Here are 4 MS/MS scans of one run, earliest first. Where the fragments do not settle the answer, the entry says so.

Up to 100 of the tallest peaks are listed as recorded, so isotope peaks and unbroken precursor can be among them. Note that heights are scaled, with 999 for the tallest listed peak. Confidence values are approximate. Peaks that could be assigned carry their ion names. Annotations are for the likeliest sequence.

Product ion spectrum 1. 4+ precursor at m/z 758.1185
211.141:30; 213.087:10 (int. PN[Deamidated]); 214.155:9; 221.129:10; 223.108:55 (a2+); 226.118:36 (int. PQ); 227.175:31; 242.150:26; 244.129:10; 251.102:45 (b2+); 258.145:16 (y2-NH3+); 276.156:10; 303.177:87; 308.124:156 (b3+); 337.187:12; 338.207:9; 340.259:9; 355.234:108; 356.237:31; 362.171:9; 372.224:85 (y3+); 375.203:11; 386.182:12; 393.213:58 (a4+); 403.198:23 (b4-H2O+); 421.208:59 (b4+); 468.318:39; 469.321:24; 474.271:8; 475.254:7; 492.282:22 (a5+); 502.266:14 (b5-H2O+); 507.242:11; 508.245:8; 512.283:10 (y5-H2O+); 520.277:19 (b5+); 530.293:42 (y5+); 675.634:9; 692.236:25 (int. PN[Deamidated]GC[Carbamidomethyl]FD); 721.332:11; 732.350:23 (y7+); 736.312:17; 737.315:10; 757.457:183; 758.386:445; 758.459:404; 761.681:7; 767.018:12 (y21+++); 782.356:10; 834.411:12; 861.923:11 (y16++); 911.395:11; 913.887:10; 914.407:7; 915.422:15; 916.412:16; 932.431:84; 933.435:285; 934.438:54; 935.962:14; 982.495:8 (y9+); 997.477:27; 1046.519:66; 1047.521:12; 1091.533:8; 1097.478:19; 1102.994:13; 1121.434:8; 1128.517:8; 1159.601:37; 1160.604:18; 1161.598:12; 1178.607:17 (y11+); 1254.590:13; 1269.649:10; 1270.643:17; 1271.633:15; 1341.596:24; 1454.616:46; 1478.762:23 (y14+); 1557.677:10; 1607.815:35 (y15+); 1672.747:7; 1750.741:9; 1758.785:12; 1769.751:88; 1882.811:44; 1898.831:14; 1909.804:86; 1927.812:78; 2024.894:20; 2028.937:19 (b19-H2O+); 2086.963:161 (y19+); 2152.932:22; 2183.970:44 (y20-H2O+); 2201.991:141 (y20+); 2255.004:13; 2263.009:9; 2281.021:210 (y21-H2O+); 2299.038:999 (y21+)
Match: SYGLVPLPN[Deamidated]GC[Carbamidomethyl]FDESGRPVHISDGTPQK with an M+1 precursor
Match confidence: probable
Modified residues: deamidation on N9 and carbamidomethylation on C11
Stretches of unproven order: S1-Y2, P6-L7, G10-F12, S15-R17, P18-V19, H20-I21, S22-D23, G24-T25, P26-K28

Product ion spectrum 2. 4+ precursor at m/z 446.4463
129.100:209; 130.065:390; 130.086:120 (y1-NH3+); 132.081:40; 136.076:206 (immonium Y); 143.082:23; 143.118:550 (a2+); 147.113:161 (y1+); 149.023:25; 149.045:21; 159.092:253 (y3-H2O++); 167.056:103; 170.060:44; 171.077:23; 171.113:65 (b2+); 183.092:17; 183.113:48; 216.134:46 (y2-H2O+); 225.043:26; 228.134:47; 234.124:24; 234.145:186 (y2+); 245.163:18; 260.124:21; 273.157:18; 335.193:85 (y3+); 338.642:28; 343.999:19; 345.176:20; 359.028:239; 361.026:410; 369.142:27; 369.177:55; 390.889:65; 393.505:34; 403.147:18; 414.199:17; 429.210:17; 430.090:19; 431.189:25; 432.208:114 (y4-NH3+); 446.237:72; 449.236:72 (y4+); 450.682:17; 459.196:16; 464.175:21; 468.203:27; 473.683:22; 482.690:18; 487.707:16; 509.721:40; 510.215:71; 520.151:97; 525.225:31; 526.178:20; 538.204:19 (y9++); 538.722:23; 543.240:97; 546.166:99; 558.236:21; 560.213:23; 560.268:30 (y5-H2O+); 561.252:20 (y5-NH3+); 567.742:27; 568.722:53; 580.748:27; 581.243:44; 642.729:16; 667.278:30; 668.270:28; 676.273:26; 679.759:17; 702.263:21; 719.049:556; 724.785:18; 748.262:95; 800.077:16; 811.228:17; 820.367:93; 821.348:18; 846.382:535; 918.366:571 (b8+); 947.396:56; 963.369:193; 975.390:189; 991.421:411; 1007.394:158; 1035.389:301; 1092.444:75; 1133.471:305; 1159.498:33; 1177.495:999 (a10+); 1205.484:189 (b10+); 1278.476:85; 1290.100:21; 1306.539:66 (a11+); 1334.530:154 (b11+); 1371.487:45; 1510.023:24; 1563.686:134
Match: GILNFYGDTWENTSK, carrying a calcium ion in place of two protons (+37.947 Da) at an undetermined site
Match confidence: probable

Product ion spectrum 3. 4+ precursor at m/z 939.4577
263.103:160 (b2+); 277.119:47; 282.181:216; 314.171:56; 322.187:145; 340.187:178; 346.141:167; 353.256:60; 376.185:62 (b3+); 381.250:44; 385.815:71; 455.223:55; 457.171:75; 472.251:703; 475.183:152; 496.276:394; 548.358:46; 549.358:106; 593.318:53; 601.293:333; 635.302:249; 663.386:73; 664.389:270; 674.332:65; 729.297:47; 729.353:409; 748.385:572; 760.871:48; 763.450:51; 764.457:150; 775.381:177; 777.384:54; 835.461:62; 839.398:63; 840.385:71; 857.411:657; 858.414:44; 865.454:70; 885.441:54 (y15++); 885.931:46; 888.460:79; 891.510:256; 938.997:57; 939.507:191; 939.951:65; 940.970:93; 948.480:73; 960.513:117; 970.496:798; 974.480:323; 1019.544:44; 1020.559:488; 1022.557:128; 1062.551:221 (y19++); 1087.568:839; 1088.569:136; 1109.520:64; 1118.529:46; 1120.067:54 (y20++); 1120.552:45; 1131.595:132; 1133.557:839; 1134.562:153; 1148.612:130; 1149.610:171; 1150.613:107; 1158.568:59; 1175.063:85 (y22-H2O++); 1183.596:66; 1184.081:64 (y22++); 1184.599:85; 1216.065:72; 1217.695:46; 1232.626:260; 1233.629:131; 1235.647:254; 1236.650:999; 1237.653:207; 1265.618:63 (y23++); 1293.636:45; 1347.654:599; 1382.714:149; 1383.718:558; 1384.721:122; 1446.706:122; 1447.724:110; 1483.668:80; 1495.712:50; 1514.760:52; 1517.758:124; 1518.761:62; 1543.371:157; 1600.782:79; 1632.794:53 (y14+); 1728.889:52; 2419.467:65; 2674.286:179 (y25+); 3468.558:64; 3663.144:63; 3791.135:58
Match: DFIEASFGTISGYGAN[Deamidated]GAIIHYAPRPETC[Carbamidomethyl]ATLEPK
Match confidence: likely

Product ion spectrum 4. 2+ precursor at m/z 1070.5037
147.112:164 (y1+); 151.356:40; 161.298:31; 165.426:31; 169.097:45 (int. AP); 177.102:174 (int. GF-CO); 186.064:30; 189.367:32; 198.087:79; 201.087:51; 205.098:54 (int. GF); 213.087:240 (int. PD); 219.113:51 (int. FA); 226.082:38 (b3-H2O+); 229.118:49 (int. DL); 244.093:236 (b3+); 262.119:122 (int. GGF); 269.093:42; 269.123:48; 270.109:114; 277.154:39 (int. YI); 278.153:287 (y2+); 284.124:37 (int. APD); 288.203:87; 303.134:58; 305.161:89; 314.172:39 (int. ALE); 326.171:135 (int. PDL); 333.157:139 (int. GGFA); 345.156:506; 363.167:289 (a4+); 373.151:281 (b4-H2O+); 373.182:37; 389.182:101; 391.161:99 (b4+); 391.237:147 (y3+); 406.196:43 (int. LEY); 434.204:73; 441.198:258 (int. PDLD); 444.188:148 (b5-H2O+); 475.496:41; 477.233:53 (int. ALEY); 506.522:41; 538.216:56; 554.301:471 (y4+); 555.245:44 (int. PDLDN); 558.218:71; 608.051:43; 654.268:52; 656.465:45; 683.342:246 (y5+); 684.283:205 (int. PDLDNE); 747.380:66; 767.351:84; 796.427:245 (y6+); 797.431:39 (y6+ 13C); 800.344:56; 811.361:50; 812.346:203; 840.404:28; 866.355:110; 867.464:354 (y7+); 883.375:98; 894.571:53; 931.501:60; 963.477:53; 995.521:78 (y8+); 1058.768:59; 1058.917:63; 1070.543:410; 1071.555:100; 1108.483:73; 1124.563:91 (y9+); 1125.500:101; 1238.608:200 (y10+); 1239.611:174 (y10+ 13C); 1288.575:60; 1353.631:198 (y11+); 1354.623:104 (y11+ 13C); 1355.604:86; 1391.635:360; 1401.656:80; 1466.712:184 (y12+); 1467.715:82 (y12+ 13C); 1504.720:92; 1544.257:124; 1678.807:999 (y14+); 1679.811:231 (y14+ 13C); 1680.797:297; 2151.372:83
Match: EGGFAPDLDNEQALEYIMK
Match confidence: confident
Modified residues: none
Precursor mass error: +4.6 ppm
Stretches of unproven order: E1-G3, P6-D7

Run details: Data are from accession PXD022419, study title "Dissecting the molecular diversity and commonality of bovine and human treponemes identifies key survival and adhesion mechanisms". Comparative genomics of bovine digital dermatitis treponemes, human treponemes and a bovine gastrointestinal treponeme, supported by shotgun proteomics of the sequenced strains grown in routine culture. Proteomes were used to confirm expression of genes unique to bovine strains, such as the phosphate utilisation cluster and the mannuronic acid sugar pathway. The protein sample was treated with trypsin for digestion. The instrument was Q Exactive.